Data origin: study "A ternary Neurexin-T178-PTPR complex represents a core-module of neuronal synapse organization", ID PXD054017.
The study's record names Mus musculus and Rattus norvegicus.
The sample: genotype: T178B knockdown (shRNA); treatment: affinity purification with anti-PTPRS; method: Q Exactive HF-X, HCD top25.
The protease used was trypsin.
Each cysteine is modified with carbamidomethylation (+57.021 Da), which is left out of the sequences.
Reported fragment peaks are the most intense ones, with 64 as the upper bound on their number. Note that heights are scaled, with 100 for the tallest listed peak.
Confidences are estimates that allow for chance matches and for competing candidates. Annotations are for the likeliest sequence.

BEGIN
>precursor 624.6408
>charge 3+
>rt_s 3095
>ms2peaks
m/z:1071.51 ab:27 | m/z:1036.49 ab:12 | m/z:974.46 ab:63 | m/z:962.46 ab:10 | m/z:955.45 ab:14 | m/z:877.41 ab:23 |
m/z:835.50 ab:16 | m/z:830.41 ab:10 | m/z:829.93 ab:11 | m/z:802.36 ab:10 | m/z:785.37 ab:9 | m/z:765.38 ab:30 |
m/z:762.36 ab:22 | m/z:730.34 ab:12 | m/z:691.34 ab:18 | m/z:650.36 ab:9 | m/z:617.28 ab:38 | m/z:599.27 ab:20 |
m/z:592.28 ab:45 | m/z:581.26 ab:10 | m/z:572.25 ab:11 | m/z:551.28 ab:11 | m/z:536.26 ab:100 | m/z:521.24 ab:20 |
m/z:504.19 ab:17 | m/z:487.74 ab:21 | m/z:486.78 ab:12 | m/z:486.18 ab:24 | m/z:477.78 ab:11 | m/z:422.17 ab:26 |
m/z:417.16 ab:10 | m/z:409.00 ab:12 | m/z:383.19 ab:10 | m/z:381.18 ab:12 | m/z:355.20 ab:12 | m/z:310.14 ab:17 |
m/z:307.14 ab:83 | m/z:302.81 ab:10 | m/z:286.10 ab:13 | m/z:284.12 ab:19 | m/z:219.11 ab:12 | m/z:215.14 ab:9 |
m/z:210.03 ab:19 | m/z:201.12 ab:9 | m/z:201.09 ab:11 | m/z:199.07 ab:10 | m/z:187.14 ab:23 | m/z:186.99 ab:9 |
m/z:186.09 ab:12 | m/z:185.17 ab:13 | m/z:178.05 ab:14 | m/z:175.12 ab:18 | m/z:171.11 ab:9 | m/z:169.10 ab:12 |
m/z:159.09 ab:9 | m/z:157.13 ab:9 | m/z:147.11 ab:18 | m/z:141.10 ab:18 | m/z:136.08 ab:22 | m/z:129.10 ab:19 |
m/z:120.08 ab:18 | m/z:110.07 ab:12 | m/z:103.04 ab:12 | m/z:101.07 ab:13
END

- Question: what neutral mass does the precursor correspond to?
  Taking the proton mass 1.00728 off the m/z and then multiplying by 3 gives 1870.901 Da.

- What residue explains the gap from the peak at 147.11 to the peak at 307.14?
  Difference 160.03, in line with cysteine (C) with carbamidomethylation (residue mass 160.03).

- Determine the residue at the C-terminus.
  Lysine [K].

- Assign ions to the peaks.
  y(1)-H2O 129.10, int(AP-CO) 141.10, y(1) 147.11, int(AP) 169.10, int(AV) 171.11, int(EA) 201.09, int(PDA) 284.12, b(3)-H2O 286.10, y(2) 307.14, int(PPD) 310.14, int(APPD) 381.18, int(PDAV) 383.19, int(SEEA) 417.16, y(3) 422.17, b(5)-H2O 486.18, y(9)++ 487.74, b(5) 504.19, y(4) 521.24, y(10)++ 536.26, int(PPDAVA) 551.28, y(5) 592.28, b(6)-H2O 599.27, b(6) 617.28, y(6) 691.34, y(8) 877.41, y(9) 974.46, y(10) 1071.51

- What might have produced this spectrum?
  * SSEEALIAPPDAVAVDCK (0.99)

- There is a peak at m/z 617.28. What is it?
  The signal at m/z 617.28 corresponds to b(6), namely the first 6 residues (SSEEAL), charge 1+.

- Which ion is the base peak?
  That peak, m/z 536.26, is y(10)++: the last 10 residues (PPDAVAVDCK), charge 2+.